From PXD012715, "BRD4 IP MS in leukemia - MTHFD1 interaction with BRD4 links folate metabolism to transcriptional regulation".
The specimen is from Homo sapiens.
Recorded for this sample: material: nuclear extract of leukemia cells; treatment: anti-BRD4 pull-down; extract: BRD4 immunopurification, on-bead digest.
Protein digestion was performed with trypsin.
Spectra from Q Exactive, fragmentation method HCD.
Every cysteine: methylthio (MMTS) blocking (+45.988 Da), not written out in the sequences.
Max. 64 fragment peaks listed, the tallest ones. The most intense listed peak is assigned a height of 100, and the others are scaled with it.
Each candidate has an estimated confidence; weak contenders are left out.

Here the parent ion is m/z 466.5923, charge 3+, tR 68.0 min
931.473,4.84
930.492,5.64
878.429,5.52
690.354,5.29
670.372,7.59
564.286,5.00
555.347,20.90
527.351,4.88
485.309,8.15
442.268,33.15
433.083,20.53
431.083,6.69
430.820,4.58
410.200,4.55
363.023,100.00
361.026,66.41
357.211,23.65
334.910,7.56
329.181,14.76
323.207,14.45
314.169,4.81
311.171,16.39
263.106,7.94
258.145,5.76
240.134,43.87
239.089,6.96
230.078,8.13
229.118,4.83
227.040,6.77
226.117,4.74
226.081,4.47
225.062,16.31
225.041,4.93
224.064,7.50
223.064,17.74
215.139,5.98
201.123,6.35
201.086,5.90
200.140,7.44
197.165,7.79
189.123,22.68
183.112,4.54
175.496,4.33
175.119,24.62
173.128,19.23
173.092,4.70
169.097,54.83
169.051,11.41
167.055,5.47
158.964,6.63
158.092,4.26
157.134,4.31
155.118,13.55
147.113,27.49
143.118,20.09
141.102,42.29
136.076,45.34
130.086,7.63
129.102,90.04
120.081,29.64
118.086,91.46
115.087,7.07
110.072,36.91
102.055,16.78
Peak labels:
m/z 118.09: y1 +V
m/z 189.12: y2 +A
m/z 357.21: y4 +PA
m/z 485.31: y5 +K
m/z 200.14: b2 +KA
m/z 329.18: b3 +E
m/z 442.27: b4 +L
m/z 555.35: b5 +L
m/z 670.37: b6 +D
m/z 183.11: b2-NH3
m/z 311.17: b3-H2O
m/z 527.35: a5
m/z 240.13: internal PAA
m/z 314.17: internal AEL
m/z 102.06: immonium E
Top hit: KAELLDNEKPAAV [secure, 99%]
Monoisotopic mass: 1396.7562 Da | Precursor error: -0.8 ppm | Explained intensity: 28% | From protein: Calcyclin-binding protein (CACYBP, Q9HB71) | Taxon: Homo sapiens | Precursor neutral mass: 1396.755 Da | Residues the ladder does not order: K1-A2, N7-E8, P10-A11